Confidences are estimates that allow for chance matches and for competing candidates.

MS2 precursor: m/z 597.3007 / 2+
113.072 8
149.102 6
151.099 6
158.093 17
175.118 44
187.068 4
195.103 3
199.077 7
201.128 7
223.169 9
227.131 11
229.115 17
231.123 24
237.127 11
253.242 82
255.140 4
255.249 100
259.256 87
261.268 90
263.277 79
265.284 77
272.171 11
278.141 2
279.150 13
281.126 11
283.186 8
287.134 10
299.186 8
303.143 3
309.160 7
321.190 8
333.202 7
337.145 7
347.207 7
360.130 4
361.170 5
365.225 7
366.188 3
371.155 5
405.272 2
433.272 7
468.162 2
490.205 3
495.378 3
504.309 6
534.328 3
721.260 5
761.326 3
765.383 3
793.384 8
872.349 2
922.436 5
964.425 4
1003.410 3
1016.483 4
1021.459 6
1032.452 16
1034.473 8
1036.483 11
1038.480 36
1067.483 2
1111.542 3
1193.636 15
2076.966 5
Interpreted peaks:
  158.093 y1-NH3
  175.118 y1
  272.171 y2
  405.272 a1
  433.272 b1
  504.309 b2
  761.326 y6
  765.383 a4
  793.384 b4
  922.436 b5
Possible peptides:
1) (+304.21)-QAC(+57.02)EEPR, good, 90%
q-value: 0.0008 | Order not fixed by the main ion series: C3-E4

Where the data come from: Sample source (organism): Cricetulus griseus. Sample details: run type: fraction series; strain: CHO-K1 GS; material: cells; extract: tryptic peptides, high pH reversed-phase fraction; fraction: fraction 1. The protein sample was treated with trypsin for digestion. MS used: timsTOF Pro.